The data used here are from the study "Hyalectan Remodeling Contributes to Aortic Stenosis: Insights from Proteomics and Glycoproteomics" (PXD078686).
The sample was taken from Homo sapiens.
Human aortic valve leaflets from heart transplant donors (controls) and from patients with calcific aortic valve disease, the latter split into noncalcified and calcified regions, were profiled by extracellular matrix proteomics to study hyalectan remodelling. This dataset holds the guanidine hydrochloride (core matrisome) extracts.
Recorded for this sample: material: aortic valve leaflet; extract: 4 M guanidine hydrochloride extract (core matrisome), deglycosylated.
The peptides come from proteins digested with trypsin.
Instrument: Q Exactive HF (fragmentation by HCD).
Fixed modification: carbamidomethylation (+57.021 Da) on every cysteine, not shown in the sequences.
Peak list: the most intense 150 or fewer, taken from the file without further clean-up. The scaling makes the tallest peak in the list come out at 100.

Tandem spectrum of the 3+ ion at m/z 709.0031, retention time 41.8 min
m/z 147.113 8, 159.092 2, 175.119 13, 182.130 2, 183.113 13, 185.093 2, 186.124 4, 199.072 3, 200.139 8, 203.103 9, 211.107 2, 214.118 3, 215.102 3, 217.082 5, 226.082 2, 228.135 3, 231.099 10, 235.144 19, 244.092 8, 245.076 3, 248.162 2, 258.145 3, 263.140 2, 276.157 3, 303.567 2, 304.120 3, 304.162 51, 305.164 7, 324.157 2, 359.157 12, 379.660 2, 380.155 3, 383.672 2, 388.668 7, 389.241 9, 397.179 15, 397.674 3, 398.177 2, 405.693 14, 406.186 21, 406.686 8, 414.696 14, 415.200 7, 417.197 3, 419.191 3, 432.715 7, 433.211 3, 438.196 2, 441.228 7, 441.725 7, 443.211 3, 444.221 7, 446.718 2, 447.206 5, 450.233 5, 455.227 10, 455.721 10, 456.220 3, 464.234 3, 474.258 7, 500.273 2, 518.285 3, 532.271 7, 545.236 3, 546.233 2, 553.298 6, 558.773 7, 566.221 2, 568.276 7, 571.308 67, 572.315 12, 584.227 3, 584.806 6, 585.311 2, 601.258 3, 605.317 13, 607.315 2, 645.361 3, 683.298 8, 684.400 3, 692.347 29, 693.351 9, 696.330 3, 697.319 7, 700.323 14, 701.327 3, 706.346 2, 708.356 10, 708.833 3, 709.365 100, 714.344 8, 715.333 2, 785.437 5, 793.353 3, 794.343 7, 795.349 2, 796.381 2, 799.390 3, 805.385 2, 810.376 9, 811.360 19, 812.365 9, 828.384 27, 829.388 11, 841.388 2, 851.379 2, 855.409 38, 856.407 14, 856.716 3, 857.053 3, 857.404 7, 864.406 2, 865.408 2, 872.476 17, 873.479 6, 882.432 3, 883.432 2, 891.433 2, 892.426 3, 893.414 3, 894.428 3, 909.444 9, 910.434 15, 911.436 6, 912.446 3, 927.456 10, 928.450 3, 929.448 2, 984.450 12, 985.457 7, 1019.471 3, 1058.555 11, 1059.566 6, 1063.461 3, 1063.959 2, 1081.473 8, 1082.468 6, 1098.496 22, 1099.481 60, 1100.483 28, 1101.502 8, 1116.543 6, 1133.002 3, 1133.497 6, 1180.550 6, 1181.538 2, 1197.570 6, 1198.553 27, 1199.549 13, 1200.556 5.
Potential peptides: {"QVKDNENVVN[Deamidated]EYSSELEK": "98%"}
Elemental formula: C89H141N23O37
Calculated mass: 2123.9859 Da
Precursor mass error: +0.8 ppm
Share of listed intensity explained: 47%
Bond coverage: 13 of 17
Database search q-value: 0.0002
From protein: Fibrinogen beta chain (FGB, P02675)
Position in protein: 161-178
Order not shown by the fragments: Q1-V2, K3-E6
Explained peaks:
m/z 1099.481: y9
m/z 855.409: y7
m/z 692.347: y6
m/z 1100.483: y9 M+1
m/z 828.384: b7
m/z 1198.553: y10
m/z 406.186: b7-NH3++
m/z 811.360: b7-NH3
m/z 910.434: b8-NH3
m/z 414.696: b7++
m/z 405.693: b7-H2O++
m/z 856.407: y7 M+1
m/z 1199.549: y10 M+1
m/z 605.317: y5
m/z 984.450: y8
m/z 829.388: b7 M+1
m/z 455.227: b8-H2O++
m/z 927.456: b8
m/z 455.721: b8-NH3++
m/z 389.241: y3
m/z 693.351: y6 M+1
m/z 810.376: b7-H2O
m/z 812.365: b7-NH3 M+1
m/z 909.444: b8-H2O
m/z 1081.473: y9-H2O
m/z 200.139: a2
m/z 406.686: b7-NH3++ M+1
m/z 714.344: b6
m/z 147.113: y1
m/z 244.092: int. NE
m/z 857.404: y7 M+2
m/z 568.276: b5-NH3
m/z 697.319: b6-NH3
m/z 985.457: y8 M+1
m/z 415.200: b7++ M+1
m/z 911.436: b8-NH3 M+1
m/z 1180.550: y10-H2O
m/z 1082.468: y9-H2O M+1
m/z 217.082: int. SE
m/z 1200.556: y10 M+2
m/z 186.124: int. NV-CO
m/z 245.076: int. N[Deamidated]E
m/z 696.330: b6-H2O
m/z 417.197: int. SSEL
m/z 214.118: int. NV
m/z 276.157: y2
m/z 456.220: b8-NH3++ M+1
m/z 258.145: y2-H2O
m/z 228.135: b2
m/z 464.234: b8++
m/z 443.211: int. VVN[Deamidated]E
m/z 912.446: b8-NH3 M+2
m/z 215.102: int. VN[Deamidated]
m/z 518.285: y4
m/z 199.072: int. SE-H2O
m/z 226.082: int. NE-H2O
m/z 211.107: b2-NH3
m/z 500.273: y4-H2O